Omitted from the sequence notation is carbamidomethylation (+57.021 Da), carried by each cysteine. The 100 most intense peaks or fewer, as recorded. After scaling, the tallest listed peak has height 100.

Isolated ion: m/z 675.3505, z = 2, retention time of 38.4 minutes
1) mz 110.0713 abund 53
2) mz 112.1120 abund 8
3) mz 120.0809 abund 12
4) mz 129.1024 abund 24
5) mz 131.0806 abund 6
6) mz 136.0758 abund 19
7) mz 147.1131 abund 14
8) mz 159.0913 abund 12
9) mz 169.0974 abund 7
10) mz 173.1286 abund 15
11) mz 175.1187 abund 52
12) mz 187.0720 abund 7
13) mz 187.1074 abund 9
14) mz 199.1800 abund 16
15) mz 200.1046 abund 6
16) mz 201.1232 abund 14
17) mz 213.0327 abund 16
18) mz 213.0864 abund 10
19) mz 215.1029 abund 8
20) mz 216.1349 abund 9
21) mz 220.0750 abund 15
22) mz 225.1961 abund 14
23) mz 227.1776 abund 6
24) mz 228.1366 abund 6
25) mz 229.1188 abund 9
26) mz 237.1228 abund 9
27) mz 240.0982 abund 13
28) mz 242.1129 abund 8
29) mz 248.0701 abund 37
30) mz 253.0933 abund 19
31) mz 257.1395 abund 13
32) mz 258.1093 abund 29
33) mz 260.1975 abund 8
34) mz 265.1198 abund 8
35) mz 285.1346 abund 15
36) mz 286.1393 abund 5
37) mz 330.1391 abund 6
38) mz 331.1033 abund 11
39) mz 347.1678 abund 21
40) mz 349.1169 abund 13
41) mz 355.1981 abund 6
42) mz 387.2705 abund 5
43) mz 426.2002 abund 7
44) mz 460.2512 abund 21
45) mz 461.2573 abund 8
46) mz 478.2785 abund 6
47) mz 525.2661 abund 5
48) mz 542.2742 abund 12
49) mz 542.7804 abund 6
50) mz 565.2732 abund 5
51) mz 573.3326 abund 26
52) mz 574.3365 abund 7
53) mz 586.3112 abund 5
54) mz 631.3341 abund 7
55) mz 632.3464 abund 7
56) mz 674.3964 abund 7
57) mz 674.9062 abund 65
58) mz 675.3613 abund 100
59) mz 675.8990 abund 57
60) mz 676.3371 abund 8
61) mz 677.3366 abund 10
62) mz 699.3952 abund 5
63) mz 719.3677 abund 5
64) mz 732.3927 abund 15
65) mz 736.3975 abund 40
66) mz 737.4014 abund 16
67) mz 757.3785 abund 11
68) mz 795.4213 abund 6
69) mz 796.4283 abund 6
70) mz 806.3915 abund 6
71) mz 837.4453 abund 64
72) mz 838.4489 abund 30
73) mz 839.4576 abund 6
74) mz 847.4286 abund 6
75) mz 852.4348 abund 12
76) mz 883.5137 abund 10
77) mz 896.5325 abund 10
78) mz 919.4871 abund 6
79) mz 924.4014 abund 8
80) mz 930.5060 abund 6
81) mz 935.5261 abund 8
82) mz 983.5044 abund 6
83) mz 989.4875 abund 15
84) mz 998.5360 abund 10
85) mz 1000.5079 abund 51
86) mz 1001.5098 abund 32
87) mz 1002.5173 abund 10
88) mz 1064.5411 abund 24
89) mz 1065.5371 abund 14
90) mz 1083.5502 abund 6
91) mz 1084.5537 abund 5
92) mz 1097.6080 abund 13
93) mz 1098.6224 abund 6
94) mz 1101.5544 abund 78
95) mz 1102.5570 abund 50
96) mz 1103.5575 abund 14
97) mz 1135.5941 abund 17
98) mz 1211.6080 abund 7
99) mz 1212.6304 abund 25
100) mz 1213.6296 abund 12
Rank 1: HDVDALLWQPR, 99%
Molecular formula: C61H92N18O17; Monoisotopic mass: 1348.6888 Da; Precursor error: -1.7 ppm; Matched intensity: 13%; From protein: NudC domain-containing protein 1 (NUDCD1, A0A3Q1N2D0); Protein positions: 528-538; Species: Bos taurus; Order not fixed by the main ion series: A5-L6, W8-P10
Peak assignments:
110.0713 → imm. H
159.0913 → imm. W
175.1187 → y1
253.0933 → b2
586.3112 → y4
699.3952 → y5
883.5137 → y7
998.5360 → y8
1097.6080 → y9
1212.6304 → y10
1213.6296 → y10 iso1
Probably co-isolated: SCTYTYLLGDR, 2+, precursor 674.81. Ions: b2 248.0701, y3 347.1678, b3 349.1169, y4 460.2512, y5 573.3326, y6 736.3975, y7 837.4453, y8 1000.5079, y9 1101.5544

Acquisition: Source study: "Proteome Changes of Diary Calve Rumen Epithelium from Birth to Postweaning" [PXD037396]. The sample material stems from Bos taurus. Experimental condition: strain: Holstein; material: rumen epithelium. Protein cleavage by trypsin. How were the spectra acquired? On Q Exactive HF, using HCD.